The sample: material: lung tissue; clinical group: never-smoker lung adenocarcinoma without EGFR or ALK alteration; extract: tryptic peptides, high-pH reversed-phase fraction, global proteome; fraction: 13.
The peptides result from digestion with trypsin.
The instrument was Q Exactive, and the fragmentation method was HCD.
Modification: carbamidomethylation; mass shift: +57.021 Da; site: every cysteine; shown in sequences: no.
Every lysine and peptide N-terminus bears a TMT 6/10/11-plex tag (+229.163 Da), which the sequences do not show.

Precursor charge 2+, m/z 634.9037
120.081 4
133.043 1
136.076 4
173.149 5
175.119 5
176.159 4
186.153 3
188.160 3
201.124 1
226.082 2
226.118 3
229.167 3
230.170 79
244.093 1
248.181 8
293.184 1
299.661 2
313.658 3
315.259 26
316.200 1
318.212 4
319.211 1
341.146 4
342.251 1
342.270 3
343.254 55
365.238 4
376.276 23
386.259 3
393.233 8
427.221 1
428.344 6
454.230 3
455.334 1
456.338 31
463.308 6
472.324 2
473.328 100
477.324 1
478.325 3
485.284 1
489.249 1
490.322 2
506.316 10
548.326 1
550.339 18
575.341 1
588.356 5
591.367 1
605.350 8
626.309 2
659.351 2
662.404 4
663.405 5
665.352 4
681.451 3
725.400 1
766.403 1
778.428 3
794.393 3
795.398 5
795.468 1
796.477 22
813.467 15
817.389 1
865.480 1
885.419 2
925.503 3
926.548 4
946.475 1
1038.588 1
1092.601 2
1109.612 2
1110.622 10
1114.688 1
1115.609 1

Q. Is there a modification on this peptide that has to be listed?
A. None to report.

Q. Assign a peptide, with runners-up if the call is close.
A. LLPQDPK
Posterior probability: 95%
Not ruled out: none found

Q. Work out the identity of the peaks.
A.
473.33	y2
230.17	cleaved tag
343.25	b1
456.34	b2
315.26	a1
376.28	y1
796.48	b5
813.47	y5
428.34	a2
588.36	y3
341.15	internal PQD
926.55	y6
454.23	internal LPQD
681.45	b4
226.12	internal PQ
244.09	internal QD